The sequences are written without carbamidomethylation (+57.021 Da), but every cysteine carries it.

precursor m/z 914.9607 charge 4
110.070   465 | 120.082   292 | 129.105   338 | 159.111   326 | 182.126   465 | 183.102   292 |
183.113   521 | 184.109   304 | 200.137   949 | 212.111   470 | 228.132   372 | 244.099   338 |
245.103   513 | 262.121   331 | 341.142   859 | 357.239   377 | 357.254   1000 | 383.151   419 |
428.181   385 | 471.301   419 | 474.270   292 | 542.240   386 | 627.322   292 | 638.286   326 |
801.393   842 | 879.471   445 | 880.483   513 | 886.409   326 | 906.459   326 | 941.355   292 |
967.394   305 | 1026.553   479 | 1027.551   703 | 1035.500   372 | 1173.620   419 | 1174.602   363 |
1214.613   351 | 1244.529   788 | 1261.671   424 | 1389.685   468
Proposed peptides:
* GGLQEVAEQLELERIGPQHQAGSDSLLTGMAFFK (0.60)
* something unlisted (0.40)
Identified fragments:
  110.070 immonium H
  120.082 immonium F
  200.137 a3
  228.132 b3
  801.393 y7
  1027.551 y9
  1214.613 b23²⁺

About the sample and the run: The material is from Homo sapiens. Tryptic peptides from 4 µg cell lysate, injected onto 2 m monolithic silica C18 capillary column (100 µm i.d.), 8 h gradient at 500 nL/min, TripleTOF 5600. Conditions of this sample: material: induced pluripotent stem cells; strain: 32R1-P32. Digestion protease: trypsin. Instrument: TripleTOF 5600.